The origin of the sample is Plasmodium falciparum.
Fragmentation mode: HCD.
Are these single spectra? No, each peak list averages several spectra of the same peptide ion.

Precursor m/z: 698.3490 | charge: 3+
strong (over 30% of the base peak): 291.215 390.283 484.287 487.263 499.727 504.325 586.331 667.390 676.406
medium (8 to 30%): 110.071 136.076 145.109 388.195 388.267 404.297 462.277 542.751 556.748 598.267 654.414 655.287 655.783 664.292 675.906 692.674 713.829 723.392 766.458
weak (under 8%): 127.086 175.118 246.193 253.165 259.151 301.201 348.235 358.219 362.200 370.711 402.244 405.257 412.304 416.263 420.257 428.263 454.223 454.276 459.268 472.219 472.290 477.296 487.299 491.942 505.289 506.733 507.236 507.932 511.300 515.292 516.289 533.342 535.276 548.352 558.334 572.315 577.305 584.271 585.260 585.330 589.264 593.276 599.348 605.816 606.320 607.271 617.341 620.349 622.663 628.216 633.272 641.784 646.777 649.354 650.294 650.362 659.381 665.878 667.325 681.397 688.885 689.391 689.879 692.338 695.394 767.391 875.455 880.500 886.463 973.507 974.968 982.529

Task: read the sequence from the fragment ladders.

From precursor m/z 698.3490 and charge 3+, the neutral mass comes to 2092.025 Da.

With water plus a proton (19.018) as the starting point, the y ladder from the C-terminus reads:
y1 291.215: +272.197 = K(+144.10)
y2 390.283: +99.068 = V
y3 504.325: +114.042 = N
y4 667.390: +163.065 = Y
y5 766.458: +99.068 = V
y6 880.500: +114.042 = N
Remainder from the last y ion to MH+: 1212.53 = an unassigned stretch

b ions, from the N-terminus, starting at a proton (1.007):
b1 259.151: +258.144 = N with the terminal +144.10
b2 388.195: +129.044 = E
b3 487.263: +99.068 = V
b4 586.331: +99.068 = V
b5 723.392: +137.061 = H

The complement of y 880.500 lies 490.15 from b 723.392: an unassigned stretch

Reading, N- to C-terminus: [iTRAQ4plex]-NEVVH<490.15>NVYNVK[iTRAQ4plex] (unresolved stretches are given as masses).

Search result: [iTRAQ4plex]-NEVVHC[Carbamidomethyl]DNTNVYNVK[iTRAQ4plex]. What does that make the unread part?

The gap of 490.15 is C[Carbamidomethyl]DNT, calculated 490.148.
Calculated mass 2092.025 Da; observed 2092.025 Da.

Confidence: 0.99
Identified fragments:
| m/z | ion |
|---|---|
| 291.215 | y1+ +K[iTRAQ4plex] |
| 390.283 | y2+ +V |
| 504.325 | y3+ +N |
| 667.390 | y4+ +Y |
| 766.458 | y5+ +V |
| 880.500 | y6+ +N |
| 605.816 | y9++ +DNT |
| 259.151 | b1+ +[iTRAQ4plex]-N |
| 388.195 | b2+ +E |
| 487.263 | b3+ +V |
| 586.331 | b4+ +V |
| 723.392 | b5+ +H |
| 362.200 | b5++ |
| 499.727 | b7++ +C[Carbamidomethyl]D |
| 556.748 | b8++ +N |
| 607.271 | b9++ +T |
| 664.292 | b10++ +N |
| 713.829 | b11++ +V |
| 487.299 | y3-NH3+ |
| 650.362 | y4-NH3+ |
| 598.267 | b9-H2O++ |
| 655.287 | b10-H2O++ |
| 655.783 | b10-NH3++ |
| 459.268 | a3+ |
| 558.334 | a4+ |
| 695.394 | a5+ |
| 692.674 | precursor-NH3+++ |
| 110.071 | immonium H |
| 136.076 | immonium Y |
| 145.109 | cleaved tag |
| 606.320 | y9++ isotope |